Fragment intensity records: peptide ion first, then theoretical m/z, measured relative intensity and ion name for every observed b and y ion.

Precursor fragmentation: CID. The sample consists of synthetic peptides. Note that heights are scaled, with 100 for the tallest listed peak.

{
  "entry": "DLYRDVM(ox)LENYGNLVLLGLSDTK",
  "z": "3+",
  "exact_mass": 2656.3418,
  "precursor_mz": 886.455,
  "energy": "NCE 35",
  "mz": [248.160, 274.645, 332.158, 363.187, 367.208, 392.182, 450.219, 455.210, 473.284, 511.752, 548.283, 563.304, 576.274, 586.848, 615.359, 620.325, 633.295, 663.310, 733.409, 743.338, 753.912, 762.378, 800.359, 818.433, 846.493, 874.975, 909.413, 945.562, 948.493, 962.977, 998.027, 1019.519, 1022.498, 1048.030, 1058.646, 1104.572, 1133.591, 1148.088, 1151.540, 1205.602, 1215.123, 1229.710, 1256.125, 1265.583, 1271.665, 1392.773, 1428.646, 1485.668, 1506.816, 1811.863],
  "intensity": [2, 1, 1, 13, 5, 2, 23, 2, 4, 6, 8, 19, 7, 9, 86, 77, 8, 3, 37, 18, 19, 12, 32, 26, 63, 50, 8, 44, 5, 66, 10, 100, 9, 57, 7, 68, 11, 94, 7, 10, 7, 15, 10, 9, 4, 3, 1, 2, 3, 2],
  "ion": ["y2", "b4(2+)", "b5(2+)", "y3", "y7(2+)", "b3", "y4", "b7(2+)", "y9(2+)", "b8(2+)", "b4", "y5", "b9(2+)", "y11(2+)", "y12(2+)", "y6", "b10(2+)", "b5", "y7", "b12(2+)", "y14(2+)", "b6", "b13(2+)", "y15(2+)", "y8", "y16(2+)", "b7", "y9", "y17(2+)", "b16(2+)", "y18(2+)", "b17(2+)", "b8", "b18(2+)", "y10", "b19(2+)", "y20(2+)", "b20(2+)", "b9", "b21(2+)", "y21(2+)", "y12", "b22(2+)", "b10", "y22(2+)", "y13", "b11", "b12", "y14", "b15"]
}

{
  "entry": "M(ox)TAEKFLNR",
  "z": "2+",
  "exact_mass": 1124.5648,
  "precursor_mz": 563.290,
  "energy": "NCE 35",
  "mz": [175.119, 249.090, 275.161, 289.136, 289.162, 320.127, 339.208, 362.670, 402.246, 403.730, 439.248, 449.170, 476.234, 489.772, 549.314, 577.265, 677.409, 724.333, 806.452, 837.417, 877.489, 951.460, 978.537],
  "intensity": [6, 32, 1, 16, 16, 11, 6, 1, 36, 6, 31, 20, 2, 17, 100, 3, 80, 9, 62, 8, 52, 9, 7],
  "ion": ["y1", "b2", "y4(2+)", "b5(2+)", "y2", "b3", "y5(2+)", "b6(2+)", "y3", "y6(2+)", "y7(2+)", "b4", "b8(2+)", "y8(2+)", "y4", "b5", "y5", "b6", "y6", "b7", "y7", "b8", "y8"]
}

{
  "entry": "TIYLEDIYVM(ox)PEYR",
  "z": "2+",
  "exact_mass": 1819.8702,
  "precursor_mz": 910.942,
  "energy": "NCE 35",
  "mz": [338.182, 378.202, 467.225, 487.226, 491.286, 564.278, 620.329, 665.803, 711.313, 722.345, 735.356, 803.877, 810.381, 848.440, 860.419, 973.445, 1011.503, 1086.529, 1110.572, 1201.556, 1257.607, 1330.598, 1354.660, 1443.682, 1483.703, 1606.746, 1646.766],
  "intensity": [10, 3, 1, 1, 3, 100, 4, 1, 77, 1, 9, 11, 43, 21, 1, 62, 17, 9, 26, 13, 51, 9, 1, 3, 1, 1, 2],
  "ion": ["y2", "b3", "y3", "y7(2+)", "b4", "y4", "b5", "y10(2+)", "y5", "y11(2+)", "b6", "y12(2+)", "y6", "b7", "y13(2+)", "y7", "b8", "y8", "b9", "y9", "b10", "y10", "b11", "y11", "b12", "y12", "b13"]
}

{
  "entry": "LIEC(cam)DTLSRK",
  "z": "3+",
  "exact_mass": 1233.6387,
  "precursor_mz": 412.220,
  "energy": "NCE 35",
  "mz": [147.113, 152.111, 227.175, 252.169, 302.692, 356.218, 360.206, 390.246, 440.221, 504.743, 516.249, 544.774, 561.285, 604.378, 631.276, 719.405, 732.323, 845.407, 879.435],
  "intensity": [1, 1, 8, 1, 4, 1, 1, 2, 4, 100, 1, 1, 18, 1, 1, 1, 1, 1, 1],
  "ion": ["y1", "y2(2+)", "b2", "y4(2+)", "y5(2+)", "b3", "y6(2+)", "y3", "y7(2+)", "y8(2+)", "b4", "b9(2+)", "y9(2+)", "y5", "b5", "y6", "b6", "b7", "y7"]
}

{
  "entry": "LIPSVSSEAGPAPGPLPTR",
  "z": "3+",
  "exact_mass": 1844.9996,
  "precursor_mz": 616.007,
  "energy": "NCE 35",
  "mz": [175.119, 187.113, 227.175, 276.167, 292.182, 320.692, 324.228, 369.219, 373.219, 404.737, 411.260, 453.264, 481.775, 486.303, 510.329, 517.293, 583.356, 597.361, 625.330, 640.378, 668.846, 684.393, 718.381, 737.430, 761.897, 808.468, 810.423, 813.435, 884.472, 905.520, 941.494, 962.542, 1033.579, 1038.547, 1109.584, 1162.621, 1249.654, 1263.658, 1336.686],
  "intensity": [1, 2, 9, 1, 3, 1, 1, 71, 9, 2, 3, 19, 14, 4, 13, 8, 20, 22, 4, 13, 18, 3, 5, 89, 4, 6, 100, 4, 14, 4, 7, 2, 1, 1, 17, 1, 1, 1, 1],
  "ion": ["y1", "y3(2+)", "b2", "y2", "y5(2+)", "y6(2+)", "b3", "y7(2+)", "y3", "y8(2+)", "b4", "y9(2+)", "y10(2+)", "y4", "b5", "y11(2+)", "y5", "b6", "y13(2+)", "y6", "y14(2+)", "b7", "y15(2+)", "y7", "y16(2+)", "y8", "y17(2+)", "b8", "b9", "y9", "b10", "y10", "y11", "b11", "b12", "y12", "y13", "b14", "y14"]
}

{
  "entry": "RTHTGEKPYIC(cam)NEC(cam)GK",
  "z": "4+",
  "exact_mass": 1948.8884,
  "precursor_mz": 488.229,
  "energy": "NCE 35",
  "mz": [147.113, 166.092, 182.586, 185.100, 198.111, 204.134, 228.114, 247.107, 248.635, 258.156, 270.812, 277.146, 303.163, 304.129, 341.667, 357.517, 364.165, 384.144, 395.212, 395.215, 405.714, 423.530, 440.686, 448.556, 454.241, 466.544, 485.552, 493.208, 496.263, 519.234, 522.218, 529.584, 535.773, 553.284, 570.744, 592.315, 601.935, 607.250, 672.330, 682.327, 699.313, 727.824, 729.351, 767.281, 778.348, 793.873, 810.422, 846.877, 873.888, 880.365, 902.399, 907.474, 1043.428, 1140.481, 1183.622],
  "intensity": [4, 1, 1, 2, 7, 9, 1, 1, 14, 10, 1, 4, 1, 4, 5, 5, 44, 31, 73, 73, 10, 5, 24, 19, 8, 20, 1, 15, 3, 25, 5, 27, 17, 7, 15, 19, 19, 94, 12, 10, 12, 53, 13, 100, 28, 10, 1, 2, 1, 13, 1, 1, 2, 6, 1],
  "ion": ["y1", "b4(3+)", "y3(2+)", "b5(3+)", "b3(2+)", "y2", "b6(3+)", "y4(2+)", "b4(2+)", "b2", "b7(3+)", "b5(2+)", "b8(3+)", "y5(2+)", "b6(2+)", "b9(3+)", "y3", "y6(2+)", "b10(3+)", "b3", "b7(2+)", "y10(3+)", "y7(2+)", "b11(3+)", "b8(2+)", "y11(3+)", "y12(3+)", "y4", "b4", "y13(3+)", "y8(2+)", "b13(3+)", "b9(2+)", "b5", "y9(2+)", "b10(2+)", "b15(3+)", "y5", "b11(2+)", "b6", "y11(2+)", "y12(2+)", "b12(2+)", "y6", "y13(2+)", "b13(2+)", "b7", "y14(2+)", "b14(2+)", "y7", "b15(2+)", "b8", "y8", "y9", "b10"]
}

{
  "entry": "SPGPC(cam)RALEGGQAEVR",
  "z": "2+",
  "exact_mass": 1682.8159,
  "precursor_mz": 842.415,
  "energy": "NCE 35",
  "mz": [242.114, 274.187, 339.166, 403.230, 420.213, 423.209, 474.267, 499.197, 513.245, 515.270, 602.326, 605.785, 641.304, 655.298, 659.347, 705.825, 716.369, 721.862, 726.335, 750.373, 755.359, 798.899, 845.411, 958.495, 968.462, 1025.483, 1029.532, 1082.505, 1185.633, 1210.563, 1281.600, 1345.664, 1410.643, 1442.717, 1499.738, 1509.711],
  "intensity": [1, 32, 1, 1, 2, 1, 5, 1, 2, 3, 3, 3, 6, 13, 3, 8, 83, 24, 7, 100, 8, 23, 2, 13, 59, 3, 25, 5, 1, 7, 4, 1, 53, 1, 1, 16],
  "ion": ["b3", "y2", "b4", "y3", "b8(2+)", "y8(2+)", "y4", "b5", "b10(2+)", "y10(2+)", "y5", "b12(2+)", "b13(2+)", "b6", "y6", "b14(2+)", "y7", "y13(2+)", "b7", "y14(2+)", "b15(2+)", "y15(2+)", "y8", "y9", "b9", "b10", "y10", "b11", "y11", "b12", "b13", "y12", "b14", "y13", "y14", "b15"]
}

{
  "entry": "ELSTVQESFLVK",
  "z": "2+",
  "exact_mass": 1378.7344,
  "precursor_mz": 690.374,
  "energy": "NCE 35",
  "mz": [243.134, 246.181, 330.166, 359.265, 425.737, 431.214, 475.271, 506.334, 525.795, 530.282, 569.311, 593.366, 625.853, 658.341, 722.408, 787.383, 850.467, 874.415, 949.535, 1021.484, 1050.583, 1134.568, 1137.615, 1233.636, 1250.699],
  "intensity": [3, 4, 2, 6, 1, 2, 2, 12, 3, 9, 13, 18, 1, 3, 28, 2, 100, 3, 23, 2, 12, 2, 26, 9, 1],
  "ion": ["b2", "y2", "b3", "y3", "y7(2+)", "b4", "y8(2+)", "y4", "y9(2+)", "b5", "y10(2+)", "y5", "y11(2+)", "b6", "y6", "b7", "y7", "b8", "y8", "b9", "y9", "b10", "y10", "b11", "y11"]
}

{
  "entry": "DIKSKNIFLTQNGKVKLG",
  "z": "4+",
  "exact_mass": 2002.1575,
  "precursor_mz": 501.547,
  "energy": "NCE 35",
  "mz": [159.113, 179.110, 182.132, 189.123, 191.452, 201.139, 229.118, 229.466, 239.154, 267.161, 281.840, 301.205, 315.522, 316.183, 317.218, 343.695, 353.217, 353.878, 357.213, 358.227, 387.561, 400.237, 402.240, 416.287, 422.256, 430.247, 444.245, 472.780, 487.268, 520.647, 529.322, 530.313, 544.382, 549.658, 572.340, 580.837, 592.356, 601.403, 602.856, 605.688, 643.382, 659.398, 686.383, 701.888, 715.446, 716.420, 730.399, 780.467, 794.446, 799.467, 823.983, 843.505, 843.981, 888.031, 944.552, 944.573, 946.536, 1057.636, 1059.620, 1160.667, 1204.705, 1402.769],
  "intensity": [1, 1, 1, 2, 1, 14, 3, 3, 1, 1, 1, 2, 1, 1, 1, 2, 2, 1, 1, 1, 1, 5, 4, 7, 2, 3, 7, 100, 8, 4, 30, 4, 3, 17, 7, 3, 45, 4, 22, 3, 3, 7, 3, 2, 3, 4, 2, 1, 1, 1, 2, 1, 1, 1, 1, 1, 1, 1, 1, 1, 1, 1],
  "ion": ["y3(2+)", "b3(2+)", "y5(3+)", "y2", "b5(3+)", "y6(3+)", "b2", "b6(3+)", "y7(3+)", "b7(3+)", "y8(3+)", "y6(2+)", "y9(3+)", "b8(3+)", "y3", "b6(2+)", "y10(3+)", "b9(3+)", "b3", "y7(2+)", "b10(3+)", "b7(2+)", "y11(3+)", "y4", "y8(2+)", "b11(3+)", "b4", "y9(2+)", "b13(3+)", "y14(3+)", "y10(2+)", "b9(2+)", "y5", "y15(3+)", "b5", "b10(2+)", "y16(3+)", "y6", "y11(2+)", "b16(3+)", "b17(3+)", "y12(2+)", "b6", "b12(2+)", "y7", "y13(2+)", "b13(2+)", "y14(2+)", "b14(2+)", "b7", "y15(2+)", "y8", "b15(2+)", "y16(2+)", "y9", "y17(2+)", "b8", "y10", "b9", "b10", "y11", "b12"]
}

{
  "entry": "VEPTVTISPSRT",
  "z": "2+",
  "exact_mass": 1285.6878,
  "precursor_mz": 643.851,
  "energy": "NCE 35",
  "mz": [229.118, 276.167, 326.171, 363.199, 381.211, 427.219, 460.251, 481.269, 526.287, 529.796, 547.283, 584.322, 594.317, 627.335, 660.367, 740.419, 761.415, 827.451, 860.484, 924.504, 961.531, 1011.536, 1058.584, 1167.637, 1187.627],
  "intensity": [3, 1, 1, 1, 1, 1, 10, 1, 6, 100, 19, 7, 1, 3, 5, 9, 15, 4, 3, 1, 1, 1, 11, 1, 1],
  "ion": ["b2", "y2", "b3", "y3", "y7(2+)", "b4", "y4", "y9(2+)", "b5", "y10(2+)", "y5", "b11(2+)", "y11(2+)", "b6", "y6", "b7", "y7", "b8", "y8", "b9", "y9", "b10", "y10", "b11", "y11"]
}

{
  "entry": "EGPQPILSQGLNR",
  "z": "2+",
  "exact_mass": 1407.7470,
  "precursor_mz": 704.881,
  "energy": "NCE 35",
  "mz": [284.124, 289.162, 337.683, 394.225, 402.246, 412.183, 459.267, 499.293, 509.235, 563.322, 587.326, 611.849, 622.320, 640.359, 674.358, 735.404, 787.442, 822.436, 900.526, 950.494, 997.579, 1007.516, 1120.600, 1125.637, 1234.643, 1279.712],
  "intensity": [1, 5, 1, 20, 2, 6, 18, 11, 1, 1, 12, 20, 5, 5, 58, 8, 42, 2, 4, 3, 100, 1, 2, 1, 1, 1],
  "ion": ["b3", "y2", "y6(2+)", "y7(2+)", "y3", "b4", "y4", "y9(2+)", "b5", "y10(2+)", "y5", "y11(2+)", "b6", "y12(2+)", "y6", "b7", "y7", "b8", "y8", "b9", "y9", "b10", "b11", "y10", "b12", "y12"]
}

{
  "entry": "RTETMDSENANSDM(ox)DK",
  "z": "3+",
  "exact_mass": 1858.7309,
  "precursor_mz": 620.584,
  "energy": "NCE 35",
  "mz": [194.103, 205.091, 258.156, 262.140, 306.121, 310.147, 363.142, 367.661, 387.199, 398.661, 409.175, 411.177, 455.682, 475.698, 488.246, 520.203, 524.202, 532.719, 563.719, 568.238, 611.234, 625.259, 668.775, 686.753, 725.277, 726.289, 734.314, 737.277, 796.314, 799.807, 801.798, 821.346, 852.322, 857.320, 910.357, 950.388, 1039.400, 1064.431, 1126.432, 1135.468, 1241.459, 1249.511],
  "intensity": [1, 1, 2, 4, 1, 1, 2, 2, 4, 3, 3, 3, 7, 8, 5, 5, 22, 17, 6, 57, 100, 1, 10, 2, 33, 13, 12, 2, 11, 6, 2, 9, 5, 10, 10, 8, 1, 3, 1, 1, 1, 1],
  "ion": ["b3(2+)", "y3(2+)", "b2", "y2", "y5(2+)", "b5(2+)", "y6(2+)", "b6(2+)", "b3", "y7(2+)", "y3", "b7(2+)", "y8(2+)", "b8(2+)", "b4", "y9(2+)", "y4", "b9(2+)", "y10(2+)", "b10(2+)", "y5", "b11(2+)", "b12(2+)", "y12(2+)", "y6", "b13(2+)", "b6", "y13(2+)", "y7", "b14(2+)", "y14(2+)", "b7", "y15(2+)", "b15(2+)", "y8", "b8", "y9", "b9", "y10", "b10", "y11", "b11"]
}

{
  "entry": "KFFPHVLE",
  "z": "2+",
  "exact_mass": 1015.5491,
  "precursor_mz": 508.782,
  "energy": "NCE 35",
  "mz": [148.060, 249.140, 261.145, 276.171, 297.666, 329.179, 360.213, 371.200, 378.713, 423.239, 435.255, 444.734, 497.272, 520.292, 594.325, 657.351, 741.393, 756.419, 869.503, 888.461],
  "intensity": [5, 1, 32, 5, 1, 20, 4, 5, 65, 18, 100, 2, 8, 2, 50, 28, 25, 53, 10, 33],
  "ion": ["y1", "y4(2+)", "y2", "b2", "y5(2+)", "b5(2+)", "y3", "y6(2+)", "b6(2+)", "b3", "b7(2+)", "y7(2+)", "y4", "b4", "y5", "b5", "y6", "b6", "b7", "y7"]
}

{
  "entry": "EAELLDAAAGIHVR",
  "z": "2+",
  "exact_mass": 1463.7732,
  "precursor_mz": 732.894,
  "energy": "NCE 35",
  "mz": [274.187, 330.130, 362.217, 411.246, 443.214, 455.249, 511.791, 524.330, 556.298, 568.333, 581.352, 596.304, 632.854, 652.389, 668.373, 671.325, 742.362, 794.463, 813.399, 884.436, 909.490, 941.457, 1022.574, 1054.542, 1135.658, 1191.600, 1264.701, 1290.669, 1335.738],
  "intensity": [11, 10, 1, 37, 9, 7, 8, 10, 11, 18, 55, 9, 22, 67, 9, 13, 4, 55, 13, 17, 100, 11, 52, 10, 12, 23, 2, 42, 1],
  "ion": ["y2", "b3", "y7(2+)", "y3", "b4", "y9(2+)", "y10(2+)", "y4", "b5", "y11(2+)", "y5", "b12(2+)", "y12(2+)", "y6", "y13(2+)", "b6", "b7", "y8", "b8", "b9", "y9", "b10", "y10", "b11", "y11", "b12", "y12", "b13", "y13"]
}